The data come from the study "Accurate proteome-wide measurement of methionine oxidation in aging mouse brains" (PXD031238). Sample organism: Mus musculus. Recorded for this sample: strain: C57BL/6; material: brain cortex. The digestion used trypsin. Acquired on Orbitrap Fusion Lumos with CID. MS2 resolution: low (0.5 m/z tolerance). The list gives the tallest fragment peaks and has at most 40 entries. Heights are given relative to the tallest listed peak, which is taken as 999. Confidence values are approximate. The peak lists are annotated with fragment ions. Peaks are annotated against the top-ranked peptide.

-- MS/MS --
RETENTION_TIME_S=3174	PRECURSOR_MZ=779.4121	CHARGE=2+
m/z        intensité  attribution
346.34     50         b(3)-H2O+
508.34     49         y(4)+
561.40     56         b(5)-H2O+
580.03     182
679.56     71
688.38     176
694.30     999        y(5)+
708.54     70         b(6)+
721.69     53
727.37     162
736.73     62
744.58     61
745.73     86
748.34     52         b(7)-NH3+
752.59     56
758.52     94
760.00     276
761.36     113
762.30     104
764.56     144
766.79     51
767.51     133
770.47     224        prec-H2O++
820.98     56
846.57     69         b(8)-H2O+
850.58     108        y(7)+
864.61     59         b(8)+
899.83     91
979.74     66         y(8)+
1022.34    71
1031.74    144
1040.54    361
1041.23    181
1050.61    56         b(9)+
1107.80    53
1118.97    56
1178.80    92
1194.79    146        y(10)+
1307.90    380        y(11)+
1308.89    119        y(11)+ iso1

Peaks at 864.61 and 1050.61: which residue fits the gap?
The gap comes to 186.00. The residue that fits is tryptophan (W), residue mass 186.08.

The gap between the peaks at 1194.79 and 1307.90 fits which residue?
Here the gap is 113.11, a match for leucine or isoleucine (L/I) with its residue mass of 113.08.

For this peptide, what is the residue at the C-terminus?
R = arginine.

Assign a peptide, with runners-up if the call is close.
HILSQEGVWGLYR [confident]

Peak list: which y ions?
y4, y5, y7, y8, y10 and y11.

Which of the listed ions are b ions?
b6, b8 and b9.